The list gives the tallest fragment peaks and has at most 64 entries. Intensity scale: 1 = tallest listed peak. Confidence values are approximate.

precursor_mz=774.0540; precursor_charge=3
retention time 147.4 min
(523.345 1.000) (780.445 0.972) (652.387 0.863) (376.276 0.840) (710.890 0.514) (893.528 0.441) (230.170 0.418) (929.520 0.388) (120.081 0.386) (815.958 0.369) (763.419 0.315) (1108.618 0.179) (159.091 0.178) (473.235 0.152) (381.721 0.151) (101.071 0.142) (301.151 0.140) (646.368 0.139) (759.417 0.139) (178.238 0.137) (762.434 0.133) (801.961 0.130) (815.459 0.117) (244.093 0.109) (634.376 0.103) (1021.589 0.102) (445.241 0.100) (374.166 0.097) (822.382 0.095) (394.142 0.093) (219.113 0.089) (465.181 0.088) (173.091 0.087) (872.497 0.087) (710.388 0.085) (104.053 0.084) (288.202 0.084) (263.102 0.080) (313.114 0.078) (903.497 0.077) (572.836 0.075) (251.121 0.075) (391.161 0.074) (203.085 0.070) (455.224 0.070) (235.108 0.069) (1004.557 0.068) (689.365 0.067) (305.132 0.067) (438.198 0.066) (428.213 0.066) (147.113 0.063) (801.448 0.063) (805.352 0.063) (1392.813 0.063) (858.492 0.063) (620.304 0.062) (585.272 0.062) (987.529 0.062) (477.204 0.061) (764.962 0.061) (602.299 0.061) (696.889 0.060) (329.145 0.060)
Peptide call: ATSNVFAMFDQSQIQEFK(tmt) [firm, 99%]
PTMs: a TMT 6/10/11-plex tag on K18; Formula: C101[13C]4H159N24[15N]O32S; Cleavages seen: 12 of 17; Observed mass: 2319.140 Da
Annotation:
523.345,y2
780.445,y4
652.387,y3
376.276,y1
893.528,y5
230.170,cleaved tag
120.081,imm F
763.419,y4-NH3
1108.618,y7
473.235,b5
381.721,y4-H2O++
101.071,imm Q
301.151,internal-SNV
762.434,y4-H2O
244.093,internal-DQ
634.376,y3-H2O
1021.589,y6
445.241,a5
374.166,b4
822.382,b8
394.142,internal-MFD
219.113,internal-FA
465.181,internal-AMFD
173.091,b2
104.053,imm M
263.102,internal-FD
391.161,internal-FDQ
203.085,internal-AM
455.224,b5-H2O
235.108,internal-FD-CO
1004.557,y6-NH3
805.352,b8-NH3
620.304,b6
602.299,b6-H2O

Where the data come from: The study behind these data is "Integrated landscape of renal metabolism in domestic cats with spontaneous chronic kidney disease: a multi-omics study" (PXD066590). Sample from Felis catus. The sample: material: kidney medulla. Digestion of the proteins employed trypsin. These spectra were measured on Orbitrap Fusion Lumos.